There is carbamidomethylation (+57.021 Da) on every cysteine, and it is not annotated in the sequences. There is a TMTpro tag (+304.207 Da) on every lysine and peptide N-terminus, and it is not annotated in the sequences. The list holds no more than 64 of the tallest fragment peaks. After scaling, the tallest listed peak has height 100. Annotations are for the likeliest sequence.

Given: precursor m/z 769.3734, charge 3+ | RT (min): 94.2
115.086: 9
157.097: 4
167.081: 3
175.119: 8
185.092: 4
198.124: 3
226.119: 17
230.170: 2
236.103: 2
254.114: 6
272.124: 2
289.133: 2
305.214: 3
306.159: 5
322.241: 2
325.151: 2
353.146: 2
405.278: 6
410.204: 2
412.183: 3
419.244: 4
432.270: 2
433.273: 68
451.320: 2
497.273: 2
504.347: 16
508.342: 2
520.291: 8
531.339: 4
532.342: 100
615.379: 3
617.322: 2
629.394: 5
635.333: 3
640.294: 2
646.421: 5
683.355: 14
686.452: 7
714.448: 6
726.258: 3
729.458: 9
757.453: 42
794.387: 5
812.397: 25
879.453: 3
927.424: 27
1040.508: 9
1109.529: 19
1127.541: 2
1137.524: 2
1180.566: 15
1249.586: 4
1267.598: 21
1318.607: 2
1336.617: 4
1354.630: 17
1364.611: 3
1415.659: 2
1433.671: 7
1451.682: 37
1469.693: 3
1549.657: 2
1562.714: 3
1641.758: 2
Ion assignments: 175.119 y1, 306.159 y2, 419.244 y3, 520.291 y4, 683.355 y5, 812.397 y6, 927.424 y7, 1040.508 y8, 1549.657 y13, 433.273 b1, 532.342 b2, 629.394 b3, 757.453 b4, 289.133 y2-NH3, 794.387 y6-H2O, 1109.529 y9-H3PO4, 1180.566 y10-H3PO4, 1267.598 y11-H3PO4, 1354.630 y12-H3PO4, 1451.682 y13-H3PO4, 1249.586 b9-NH3, 405.278 a1, 504.347 a2, 729.458 a4, 157.097 internal-PS-CO, 167.081 internal-PS-H2O, 185.092 internal-PS, 198.124 internal-PQ-CO, 226.119 internal-PQ, 254.114 internal-PSS-H2O, 272.124 internal-PSS, 410.204 internal-PQPS, 305.214 whole tag
Ranking:
1. QVPQPSSAS(+79.97)LDEYTLMR	55%
2. QVPQPSS(+79.97)ASLDEYTLMR	35%
3. QVPQPS(+79.97)SASLDEYTLMR	5%
Taxon: Mus musculus | Observed mass: 2305.098 Da

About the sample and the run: Organism(s): Mus musculus. The sample: material: chondrocytes; extract: phosphopeptide enriched (Fe-NTA); fraction: 04. The peptides come from proteins digested with trypsin. Acquisition was done on Orbitrap Fusion Lumos.